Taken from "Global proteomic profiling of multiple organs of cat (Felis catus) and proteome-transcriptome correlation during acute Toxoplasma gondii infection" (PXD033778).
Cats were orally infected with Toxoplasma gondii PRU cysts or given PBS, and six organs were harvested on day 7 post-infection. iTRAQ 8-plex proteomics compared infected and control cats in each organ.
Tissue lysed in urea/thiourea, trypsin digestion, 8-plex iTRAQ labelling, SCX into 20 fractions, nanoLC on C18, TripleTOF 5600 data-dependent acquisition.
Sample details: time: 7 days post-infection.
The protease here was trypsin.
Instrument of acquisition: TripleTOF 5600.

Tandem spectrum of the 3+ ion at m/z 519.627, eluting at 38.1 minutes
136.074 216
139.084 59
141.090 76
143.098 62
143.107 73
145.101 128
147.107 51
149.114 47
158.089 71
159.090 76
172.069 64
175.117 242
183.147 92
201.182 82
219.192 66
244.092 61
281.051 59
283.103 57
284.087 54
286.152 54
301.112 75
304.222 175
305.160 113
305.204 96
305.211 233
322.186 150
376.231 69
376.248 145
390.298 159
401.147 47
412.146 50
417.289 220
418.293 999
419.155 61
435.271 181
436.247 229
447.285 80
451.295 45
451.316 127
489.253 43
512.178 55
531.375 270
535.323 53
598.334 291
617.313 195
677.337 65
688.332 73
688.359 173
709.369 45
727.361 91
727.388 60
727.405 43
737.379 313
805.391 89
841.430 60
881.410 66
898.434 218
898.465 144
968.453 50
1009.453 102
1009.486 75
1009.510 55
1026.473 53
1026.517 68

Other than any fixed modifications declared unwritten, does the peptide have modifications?
Yes. Modification list: an iTRAQ 8-plex tag on the N-terminus.

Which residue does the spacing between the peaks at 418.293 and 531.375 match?
Peak-to-peak difference 113.082; matches leucine or isoleucine (L/I), residue mass 113.084.

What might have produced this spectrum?
(itraq8)-LIQGNEYLFR (0.99)

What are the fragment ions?
136.074 immonium Y; 158.089 y1-NH3; 172.069 int GN; 175.117 y1; 244.092 int NE; 283.103 int GNE-H2O; 301.112 int GNE; 305.160 y2-NH3; 305.211 intact tag; 322.186 y2; 390.298 a1; 418.293 b1; 435.271 y3; 531.375 b2; 598.334 y4; 709.369 y5-H2O; 727.388 y5; 841.430 y6; 881.410 y7-NH3; 898.434 y7; 1009.486 y8-NH3; 1026.517 y8

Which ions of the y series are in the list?
y1, y2, y3, y4, y5, y6, y7 and y8.

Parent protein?
Titin (TTN, A0ABI8A553), residues 22679 to 22688.

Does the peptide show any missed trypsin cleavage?
Zero missed sites.

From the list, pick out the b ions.
b1 and b2.